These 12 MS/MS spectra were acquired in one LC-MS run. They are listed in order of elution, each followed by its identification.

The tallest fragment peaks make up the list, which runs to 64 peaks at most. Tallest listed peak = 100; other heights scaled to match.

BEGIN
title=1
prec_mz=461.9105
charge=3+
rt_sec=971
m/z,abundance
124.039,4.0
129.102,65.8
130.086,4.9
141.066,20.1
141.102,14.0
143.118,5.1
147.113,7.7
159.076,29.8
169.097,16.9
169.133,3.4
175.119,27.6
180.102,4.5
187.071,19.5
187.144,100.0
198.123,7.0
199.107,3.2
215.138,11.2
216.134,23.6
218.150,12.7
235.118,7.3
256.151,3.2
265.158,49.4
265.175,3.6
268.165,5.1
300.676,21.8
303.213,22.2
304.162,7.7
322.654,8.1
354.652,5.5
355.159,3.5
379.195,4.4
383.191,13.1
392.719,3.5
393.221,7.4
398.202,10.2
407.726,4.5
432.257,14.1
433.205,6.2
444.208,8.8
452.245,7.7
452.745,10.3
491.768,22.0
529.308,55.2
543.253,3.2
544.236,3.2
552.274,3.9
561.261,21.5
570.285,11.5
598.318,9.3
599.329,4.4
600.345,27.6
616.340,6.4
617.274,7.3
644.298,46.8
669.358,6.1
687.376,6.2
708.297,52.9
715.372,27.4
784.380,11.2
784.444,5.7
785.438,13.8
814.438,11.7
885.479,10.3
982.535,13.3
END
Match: GESKPAVDAPEKR, probability 99%
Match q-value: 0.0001
Fragment annotation:
175.119,y1 +R
303.213,y2 +K
432.257,y3 +E
529.308,y4 +P
265.158,y4^2+
600.345,y5 +A
300.676,y5^2+
715.372,y6 +D
814.438,y7 +V
407.726,y7^2+
885.479,y8 +A
982.535,y9 +P
491.768,y9^2+
599.329,y11^2+ +SK
187.071,b2 +GE
570.285,b6
669.358,b7 +V
784.380,b8 +D
256.151,y4-18^2+
552.274,b6-18
159.076,a2
141.102,internal PA-28
169.097,internal PA
198.123,internal SK-18
216.134,internal SK
268.165,internal PAV
383.191,internal PAVD

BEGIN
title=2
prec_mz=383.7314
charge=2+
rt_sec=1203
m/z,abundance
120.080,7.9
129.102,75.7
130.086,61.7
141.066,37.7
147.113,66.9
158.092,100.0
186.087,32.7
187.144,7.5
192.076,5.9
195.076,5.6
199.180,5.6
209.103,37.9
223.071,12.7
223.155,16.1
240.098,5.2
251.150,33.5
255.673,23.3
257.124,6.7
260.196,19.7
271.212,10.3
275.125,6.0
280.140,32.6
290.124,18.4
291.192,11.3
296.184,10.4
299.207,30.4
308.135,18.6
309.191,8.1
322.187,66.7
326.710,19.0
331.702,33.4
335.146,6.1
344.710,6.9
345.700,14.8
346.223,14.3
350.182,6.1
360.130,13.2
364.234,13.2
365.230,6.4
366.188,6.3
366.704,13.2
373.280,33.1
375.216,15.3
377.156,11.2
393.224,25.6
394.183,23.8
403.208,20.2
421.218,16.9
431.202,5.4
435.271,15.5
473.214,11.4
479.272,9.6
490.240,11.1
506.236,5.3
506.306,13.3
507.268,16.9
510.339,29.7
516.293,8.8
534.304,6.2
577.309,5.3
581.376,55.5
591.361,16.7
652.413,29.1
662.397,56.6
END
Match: NAAHLLK, probability 99%
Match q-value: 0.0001; Protein's organism: Marchantia polymorpha
Fragment annotation:
147.113,y1 +K
260.196,y2 +L
373.280,y3 +L
510.339,y4 +H
255.673,y4^2+
581.376,y5 +A
291.192,y5^2+
652.413,y6 +A
326.710,y6^2+
186.087,b2 +NA
257.124,b3 +A
394.183,b4 +H
507.268,b5 +L
129.102,y1-18
130.086,y1-17
240.098,b3-17
377.156,b4-17
490.240,b5-17
158.092,a2
366.188,a4
479.272,a5
375.216,parent-17^2+
209.103,internal AH
223.155,internal HL-28
251.150,internal HL
280.140,internal AAH
322.187,internal AHL
364.234,internal HLL
393.224,internal AAHL
435.271,internal AHLL

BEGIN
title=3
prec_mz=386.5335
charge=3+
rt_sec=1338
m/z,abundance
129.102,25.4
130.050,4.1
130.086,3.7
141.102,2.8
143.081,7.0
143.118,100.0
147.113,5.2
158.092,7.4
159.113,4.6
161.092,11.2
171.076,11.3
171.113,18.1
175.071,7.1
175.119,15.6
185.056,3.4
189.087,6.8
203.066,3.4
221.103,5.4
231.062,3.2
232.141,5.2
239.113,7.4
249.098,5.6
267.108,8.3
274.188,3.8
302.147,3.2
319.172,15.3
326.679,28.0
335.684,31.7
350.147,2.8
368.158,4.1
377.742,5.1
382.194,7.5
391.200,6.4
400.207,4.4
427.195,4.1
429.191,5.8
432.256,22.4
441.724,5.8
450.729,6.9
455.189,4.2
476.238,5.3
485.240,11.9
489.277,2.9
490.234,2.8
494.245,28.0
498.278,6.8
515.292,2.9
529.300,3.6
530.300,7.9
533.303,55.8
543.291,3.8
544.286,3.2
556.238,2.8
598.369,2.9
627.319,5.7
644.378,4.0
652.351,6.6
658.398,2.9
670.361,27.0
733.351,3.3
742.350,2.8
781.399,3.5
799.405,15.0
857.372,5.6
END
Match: AVSTEHTLSGR, probability 99%
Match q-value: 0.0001; Protein's organism: Marchantia polymorpha
Fragment annotation:
175.119,y1 +R
232.141,y2 +G
319.172,y3 +S
432.256,y4 +L
533.303,y5 +T
670.361,y6 +H
335.684,y6^2+
799.405,y7 +E
400.207,y7^2+
450.729,y8^2+ +T
494.245,y9^2+ +S
171.113,b2 +AV
158.092,y1-17
302.147,y3-17
515.292,y5-18
652.351,y6-18
326.679,y6-18^2+
781.399,y7-18
391.200,y7-18^2+
441.724,y8-18^2+
485.240,y9-18^2+
143.118,a2
161.092,internal ST-28
171.076,internal ST-18
189.087,internal ST
221.103,internal HT-18
239.113,internal HT
249.098,internal EH-18
267.108,internal EH
350.147,internal TEH-18
368.158,internal TEH
455.189,internal STEH
Looks chimeric with: DSVDDESHVR, 3+, precursor 386.84. Ions: b2 203.066, y2 274.188, y4 498.278, y5 627.319, y6 742.350, y7 857.372

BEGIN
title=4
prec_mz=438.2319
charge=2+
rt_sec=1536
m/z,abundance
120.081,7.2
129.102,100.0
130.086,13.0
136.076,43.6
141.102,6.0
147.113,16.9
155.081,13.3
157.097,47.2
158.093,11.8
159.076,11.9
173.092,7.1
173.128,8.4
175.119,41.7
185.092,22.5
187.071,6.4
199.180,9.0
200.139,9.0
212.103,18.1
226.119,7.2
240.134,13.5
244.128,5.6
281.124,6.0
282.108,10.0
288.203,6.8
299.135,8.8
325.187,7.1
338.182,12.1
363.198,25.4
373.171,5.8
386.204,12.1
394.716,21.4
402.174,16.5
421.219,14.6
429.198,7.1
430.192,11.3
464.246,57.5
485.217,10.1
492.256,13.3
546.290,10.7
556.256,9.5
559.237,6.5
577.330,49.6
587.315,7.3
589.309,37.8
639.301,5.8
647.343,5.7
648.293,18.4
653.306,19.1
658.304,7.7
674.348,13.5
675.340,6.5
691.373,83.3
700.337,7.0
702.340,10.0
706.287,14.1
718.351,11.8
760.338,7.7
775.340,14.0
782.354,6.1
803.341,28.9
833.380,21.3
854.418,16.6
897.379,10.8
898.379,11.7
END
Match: SPNLTSTR, probability 99%
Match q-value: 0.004; Protein's organism: Marchantia polymorpha
Fragment annotation:
175.119,y1 +R
363.198,y3 +ST
464.246,y4 +T
577.330,y5 +L
691.373,y6 +N
394.716,y7^2+ +P
185.092,b2 +SP
299.135,b3 +N
158.093,y1-17
674.348,y6-17
386.204,y7-17^2+
281.124,b3-18
282.108,b3-17
157.097,a2
325.187,internal PNL
Looks chimeric with: VGEKDEPAM[Oxidation]YR, 3+, precursor 437.54. Ions: y2 338.182, y3 485.217, y4 556.256, y5 653.306, b6 658.304, y6 782.354, y7 897.379

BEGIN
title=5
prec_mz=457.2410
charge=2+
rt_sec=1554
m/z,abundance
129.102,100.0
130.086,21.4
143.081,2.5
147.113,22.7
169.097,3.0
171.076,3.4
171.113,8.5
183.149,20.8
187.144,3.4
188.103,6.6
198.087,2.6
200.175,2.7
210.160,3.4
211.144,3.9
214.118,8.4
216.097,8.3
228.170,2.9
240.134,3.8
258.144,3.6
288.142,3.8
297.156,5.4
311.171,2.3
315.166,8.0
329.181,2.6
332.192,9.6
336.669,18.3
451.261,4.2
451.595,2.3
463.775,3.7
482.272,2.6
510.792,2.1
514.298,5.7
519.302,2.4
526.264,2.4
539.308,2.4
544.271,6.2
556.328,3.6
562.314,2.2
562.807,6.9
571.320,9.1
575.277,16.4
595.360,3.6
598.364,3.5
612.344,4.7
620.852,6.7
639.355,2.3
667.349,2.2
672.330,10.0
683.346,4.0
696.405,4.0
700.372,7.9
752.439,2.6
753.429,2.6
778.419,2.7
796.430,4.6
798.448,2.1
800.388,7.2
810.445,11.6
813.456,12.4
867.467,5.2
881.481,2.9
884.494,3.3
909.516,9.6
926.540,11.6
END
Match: LGAPPESSR, probability 90%
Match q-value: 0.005
Fragment annotation:
575.277,y5
288.142,y5^2+
672.330,y6 +P
336.669,y6^2+
800.388,y8 +GA
171.113,b2 +LG
Looks chimeric with: KVNTLIRPDGQK, 3+, precursor 456.94. Ions: y1 147.113, b2 228.170, y3 332.192, y5 544.271, y6 700.372, y7 813.456, y8 926.540

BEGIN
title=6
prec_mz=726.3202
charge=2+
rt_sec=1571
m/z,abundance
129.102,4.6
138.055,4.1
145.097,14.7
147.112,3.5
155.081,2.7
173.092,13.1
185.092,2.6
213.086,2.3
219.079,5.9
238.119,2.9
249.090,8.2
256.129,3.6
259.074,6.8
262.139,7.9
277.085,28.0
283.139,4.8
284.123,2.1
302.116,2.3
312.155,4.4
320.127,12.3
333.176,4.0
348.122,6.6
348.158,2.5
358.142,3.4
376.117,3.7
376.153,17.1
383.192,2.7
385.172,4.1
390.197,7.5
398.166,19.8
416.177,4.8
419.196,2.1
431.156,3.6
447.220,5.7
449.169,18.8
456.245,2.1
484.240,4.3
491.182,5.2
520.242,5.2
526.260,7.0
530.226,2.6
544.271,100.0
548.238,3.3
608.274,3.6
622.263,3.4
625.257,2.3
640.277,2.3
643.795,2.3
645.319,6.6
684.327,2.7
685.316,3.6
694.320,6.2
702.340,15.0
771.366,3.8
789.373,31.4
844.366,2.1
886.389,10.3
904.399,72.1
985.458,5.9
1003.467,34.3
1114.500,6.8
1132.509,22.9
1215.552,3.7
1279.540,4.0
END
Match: TAM[Oxidation]EVDSGTPGGADK, probability 99%
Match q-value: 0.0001; Protein's organism: Marchantia polymorpha
Fragment annotation:
147.112,y1 +K
262.139,y2 +D
333.176,y3 +A
390.197,y4 +G
447.220,y5 +G
544.271,y6 +P
645.319,y7 +T
702.340,y8 +G
789.373,y9 +S
904.399,y10 +D
1003.467,y11 +V
1132.509,y12 +E
1279.540,y13 +M[Oxidation]
640.277,y13^2+
173.092,b2 +TA
320.127,b3 +M[Oxidation]
449.169,b4 +E
548.238,b5 +V
129.102,y1-18
526.260,y6-18
684.327,y8-18
685.316,y8-17
771.366,y9-18
886.389,y10-18
985.458,y11-18
1114.500,y12-18
1215.552,y13-64
608.274,y13-64^2+
155.081,b2-18
256.129,b3-64
302.116,b3-18
385.172,b4-64
431.156,b4-18
484.240,b5-64
530.226,b5-18
844.366,b9-64
145.097,a2
520.242,a5
694.320,parent-64^2+
219.079,internal AM[Oxidation]
249.090,internal M[Oxidation]E-28
259.074,internal M[Oxidation]E-18
277.085,internal M[Oxidation]E
283.139,internal PGGA
348.122,internal AM[Oxidation]E
358.142,internal M[Oxidation]EV-18
376.153,internal M[Oxidation]EV
398.166,internal PGGAD
491.182,internal M[Oxidation]EVD

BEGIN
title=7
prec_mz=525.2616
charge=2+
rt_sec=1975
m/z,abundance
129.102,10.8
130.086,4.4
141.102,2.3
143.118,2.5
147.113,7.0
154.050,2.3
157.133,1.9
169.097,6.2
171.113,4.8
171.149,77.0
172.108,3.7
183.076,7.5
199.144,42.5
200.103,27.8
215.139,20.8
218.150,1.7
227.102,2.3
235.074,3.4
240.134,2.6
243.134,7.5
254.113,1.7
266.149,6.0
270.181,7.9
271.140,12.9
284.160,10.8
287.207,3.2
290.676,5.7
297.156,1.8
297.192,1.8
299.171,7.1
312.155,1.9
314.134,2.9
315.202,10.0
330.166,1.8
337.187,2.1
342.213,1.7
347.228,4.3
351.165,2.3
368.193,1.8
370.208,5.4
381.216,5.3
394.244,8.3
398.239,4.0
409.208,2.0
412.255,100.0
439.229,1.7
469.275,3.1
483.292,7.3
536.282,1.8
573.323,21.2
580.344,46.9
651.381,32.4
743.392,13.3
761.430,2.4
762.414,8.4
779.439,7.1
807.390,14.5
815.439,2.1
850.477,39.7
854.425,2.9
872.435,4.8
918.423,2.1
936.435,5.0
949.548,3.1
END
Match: LESM[Oxidation]PESIK, probability 90%
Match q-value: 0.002
Fragment annotation:
147.113,y1 +K
347.228,y3 +SI
573.323,y5 +PE
807.390,y7 +SM[Oxidation]
936.435,y8 +E
243.134,b2 +LE
330.166,b3 +S
129.102,y1-18
130.086,y1-17
743.392,y7-64
872.435,y8-64
918.423,y8-18
312.155,b3-18
215.139,a2
Looks chimeric with: VVAQAPAPPAK, 2+, precursor 524.81. Ions: b2 199.144, y2 218.150, b3 270.181, y3 315.202, b4 398.239, y4 412.255, b5 469.275, y5 483.292, y6 580.344, y7 651.381, y8 779.439, y9 850.477, y10 949.548

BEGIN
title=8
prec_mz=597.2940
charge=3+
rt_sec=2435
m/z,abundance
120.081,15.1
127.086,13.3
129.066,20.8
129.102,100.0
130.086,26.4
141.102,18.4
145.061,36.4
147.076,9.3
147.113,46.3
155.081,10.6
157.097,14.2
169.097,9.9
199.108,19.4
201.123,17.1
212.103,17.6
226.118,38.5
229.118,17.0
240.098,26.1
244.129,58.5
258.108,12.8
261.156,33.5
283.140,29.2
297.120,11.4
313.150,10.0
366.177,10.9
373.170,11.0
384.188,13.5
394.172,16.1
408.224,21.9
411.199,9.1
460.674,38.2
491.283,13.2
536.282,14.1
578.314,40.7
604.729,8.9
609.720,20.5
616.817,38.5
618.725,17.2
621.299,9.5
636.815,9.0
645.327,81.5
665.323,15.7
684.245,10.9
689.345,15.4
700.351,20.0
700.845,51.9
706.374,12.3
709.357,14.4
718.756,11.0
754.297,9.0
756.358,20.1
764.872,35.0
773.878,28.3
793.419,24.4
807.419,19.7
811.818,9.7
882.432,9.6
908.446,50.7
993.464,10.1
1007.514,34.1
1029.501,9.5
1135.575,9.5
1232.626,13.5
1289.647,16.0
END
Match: SGVEQGPQVDKEQFNK, probability 99%
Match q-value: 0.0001; Protein's organism: Marchantia polymorpha
Fragment annotation:
147.113,y1 +K
261.156,y2 +N
408.224,y3 +F
536.282,y4 +Q
665.323,y5 +E
793.419,y6 +K
908.446,y7 +D
1007.514,y8 +V
1135.575,y9 +Q
1232.626,y10 +P
616.817,y10^2+
1289.647,y11 +G
645.327,y11^2+
709.357,y12^2+ +Q
773.878,y13^2+ +E
145.061,b2 +SG
244.129,b3 +V
373.170,b4 +E
882.432,b9
129.102,y1-18
130.086,y1-17
636.815,y11-17^2+
700.351,y12-18^2+
700.845,y12-17^2+
764.872,y13-18^2+
226.118,b3-18
756.358,b14-18^2+
127.086,internal GP-28
155.081,internal GP
157.097,internal GV
201.123,internal VE-28
229.118,internal VE
240.098,internal EQ-18
258.108,internal EQ
283.140,internal QGP
411.199,internal QGPQ
120.081,immonium F

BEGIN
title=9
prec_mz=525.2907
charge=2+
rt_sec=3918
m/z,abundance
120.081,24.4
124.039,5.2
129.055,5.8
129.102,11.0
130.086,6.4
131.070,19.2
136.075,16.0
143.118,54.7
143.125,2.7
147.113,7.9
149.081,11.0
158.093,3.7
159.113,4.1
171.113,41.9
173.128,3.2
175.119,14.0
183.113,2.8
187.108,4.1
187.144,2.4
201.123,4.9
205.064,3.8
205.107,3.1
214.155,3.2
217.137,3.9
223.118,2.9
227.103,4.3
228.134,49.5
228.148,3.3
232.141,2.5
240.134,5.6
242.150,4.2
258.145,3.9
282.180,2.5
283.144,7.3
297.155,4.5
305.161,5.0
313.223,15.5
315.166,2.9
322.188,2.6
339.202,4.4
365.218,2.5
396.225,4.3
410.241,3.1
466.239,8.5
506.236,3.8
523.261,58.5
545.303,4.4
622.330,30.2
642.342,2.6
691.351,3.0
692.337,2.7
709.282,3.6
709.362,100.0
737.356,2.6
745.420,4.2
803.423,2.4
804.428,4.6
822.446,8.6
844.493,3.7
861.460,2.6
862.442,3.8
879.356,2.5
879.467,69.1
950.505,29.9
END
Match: VAGLSVGGSFR, probability 99%
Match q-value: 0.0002
Fragment annotation:
175.119,y1 +R
322.188,y2 +F
466.239,y4 +GS
523.261,y5 +G
622.330,y6 +V
709.362,y7 +S
822.446,y8 +L
879.467,y9 +G
950.505,y10 +A
171.113,b2 +VA
228.134,b3 +G
158.093,y1-17
305.161,y2-17
506.236,y5-17
691.351,y7-18
692.337,y7-17
804.428,y8-18
861.460,y9-18
862.442,y9-17
410.241,b5-18
143.118,a2
159.113,internal SV-28
173.128,internal LS-28
183.113,internal LS-18
187.108,internal SV
201.123,internal LS
240.134,internal GLS-18
242.150,internal AGL
258.145,internal GLS
120.081,immonium F

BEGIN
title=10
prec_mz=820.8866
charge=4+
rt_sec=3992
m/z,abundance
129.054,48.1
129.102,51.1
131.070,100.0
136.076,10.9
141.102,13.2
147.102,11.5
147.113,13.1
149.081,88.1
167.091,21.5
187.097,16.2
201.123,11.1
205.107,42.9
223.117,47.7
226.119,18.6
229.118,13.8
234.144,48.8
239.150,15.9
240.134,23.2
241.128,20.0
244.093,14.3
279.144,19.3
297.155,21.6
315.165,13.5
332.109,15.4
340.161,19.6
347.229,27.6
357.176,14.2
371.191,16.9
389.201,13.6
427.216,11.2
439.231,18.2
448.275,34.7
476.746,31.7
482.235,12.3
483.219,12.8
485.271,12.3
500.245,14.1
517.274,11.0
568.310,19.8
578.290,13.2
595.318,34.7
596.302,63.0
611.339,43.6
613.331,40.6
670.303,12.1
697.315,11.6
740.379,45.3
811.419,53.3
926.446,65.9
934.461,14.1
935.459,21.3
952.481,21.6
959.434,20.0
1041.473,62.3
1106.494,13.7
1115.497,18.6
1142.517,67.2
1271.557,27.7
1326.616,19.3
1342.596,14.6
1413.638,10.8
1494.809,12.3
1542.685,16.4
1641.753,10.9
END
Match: QKQDIPAGNVEESDKVEAAETDDAEYTLSK, probability 99%
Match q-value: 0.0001; Protein's organism: Marchantia polymorpha
Fragment annotation:
147.113,y1 +K
234.144,y2 +S
347.229,y3 +L
448.275,y4 +T
611.339,y5 +Y
740.379,y6 +E
811.419,y7 +A
926.446,y8 +D
1041.473,y9 +D
1142.517,y10 +T
1271.557,y11 +E
1342.596,y12 +A
1413.638,y13 +A
1542.685,y14 +E
1641.753,y15 +V
1115.497,y20^2+
500.245,b4
613.331,b5 +I
952.481,b9
476.746,b9^2+
934.461,b17^2+
129.102,y1-18
1106.494,y20-18^2+
239.150,b2-18
240.134,b2-17
482.235,b4-18
483.219,b4-17
595.318,b5-18
596.302,b5-17
935.459,b9-17
517.274,b10-18^2+
201.123,internal LS
226.119,internal PAG
229.118,internal DI
244.093,internal QD
332.109,internal ESD
340.161,internal PAGN
357.176,internal QDI
371.191,internal VEAA
439.231,internal PAGNV
485.271,internal KQDI
136.076,immonium Y

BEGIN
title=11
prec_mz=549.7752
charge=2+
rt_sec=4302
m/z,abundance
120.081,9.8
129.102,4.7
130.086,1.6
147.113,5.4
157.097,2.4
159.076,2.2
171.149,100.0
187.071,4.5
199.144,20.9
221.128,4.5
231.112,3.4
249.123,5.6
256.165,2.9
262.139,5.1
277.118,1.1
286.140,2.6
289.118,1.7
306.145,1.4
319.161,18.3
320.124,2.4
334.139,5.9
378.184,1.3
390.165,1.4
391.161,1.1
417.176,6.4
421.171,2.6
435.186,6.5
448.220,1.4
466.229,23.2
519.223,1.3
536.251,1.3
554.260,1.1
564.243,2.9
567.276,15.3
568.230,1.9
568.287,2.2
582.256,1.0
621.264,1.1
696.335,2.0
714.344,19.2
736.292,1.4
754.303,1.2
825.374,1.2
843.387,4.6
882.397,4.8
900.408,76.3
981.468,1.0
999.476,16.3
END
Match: VVGEFTFGDK, probability 99%
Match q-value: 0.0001
Fragment annotation:
147.113,y1 +K
262.139,y2 +D
319.161,y3 +G
466.229,y4 +F
567.276,y5 +T
714.344,y6 +F
843.387,y7 +E
900.408,y8 +G
999.476,y9 +V
199.144,b2 +VV
256.165,b3 +G
129.102,y1-18
130.086,y1-17
448.220,y4-18
696.335,y6-18
825.374,y7-18
882.397,y8-18
981.468,y9-18
171.149,a2
157.097,internal VG
159.076,internal GE-28
187.071,internal GE
221.128,internal FT-28
231.112,internal FT-18
249.123,internal FT
277.118,internal EF
286.140,internal VGE
306.145,internal TFG
320.124,internal FGD
334.139,internal GEF
421.171,internal TFGD
435.186,internal GEFT
120.081,immonium F

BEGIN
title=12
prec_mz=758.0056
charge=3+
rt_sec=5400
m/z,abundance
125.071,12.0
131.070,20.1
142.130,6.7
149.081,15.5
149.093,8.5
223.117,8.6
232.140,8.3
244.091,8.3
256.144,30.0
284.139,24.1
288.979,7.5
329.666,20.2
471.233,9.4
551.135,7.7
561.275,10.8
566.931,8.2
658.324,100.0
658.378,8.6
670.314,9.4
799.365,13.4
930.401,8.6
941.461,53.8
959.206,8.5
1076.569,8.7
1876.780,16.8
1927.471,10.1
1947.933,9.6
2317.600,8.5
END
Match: VPEEGWTMQDGTPWPGNNTR, probability 90%
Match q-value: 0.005; Protein's organism: Marchantia polymorpha
Fragment annotation:
561.275,y5
658.324,y6 +P
329.666,y6^2+
941.461,y8 +PW
471.233,y8^2+
799.365,b7
930.401,b8 +M
244.091,internal QD
256.144,internal PW-28
284.139,internal PW

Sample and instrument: The sample was prepared from Marchantia polymorpha. The digestion used trypsin. MS instrument: Orbitrap Exploris 480 | fragmentation: HCD.